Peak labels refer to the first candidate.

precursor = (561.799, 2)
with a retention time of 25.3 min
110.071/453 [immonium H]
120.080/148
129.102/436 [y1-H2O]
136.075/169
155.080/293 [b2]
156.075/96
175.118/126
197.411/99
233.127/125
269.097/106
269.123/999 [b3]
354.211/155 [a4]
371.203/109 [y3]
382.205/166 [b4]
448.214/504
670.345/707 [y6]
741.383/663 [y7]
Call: (+26.02)-AGNLAGLESHK
Certainty: 85%
Modifications: an acetaldehyde adduct on the N-terminus | Calculated monoisotopic mass: 1121.5829 Da | Matched intensity: 74% | Cleavages seen: 5 of 10 | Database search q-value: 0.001 | Protein's organism: Vibrio cholerae | Residues whose order the peaks leave open: A1-G2, G6-E8, S9-K11

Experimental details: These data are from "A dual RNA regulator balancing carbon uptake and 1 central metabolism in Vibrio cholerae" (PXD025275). Material from Vibrio cholerae O1 biovar El Tor str. N16961 was analysed. Sample details: material: cell lysate immunoprecipitate; genotype: wild type with empty vector control; treatment: anti-FLAG pull-down; medium: LB; time: mid-log phase. The peptides come from proteins digested with trypsin. Recorded with HCD fragmentation (instrument: Q Exactive Plus).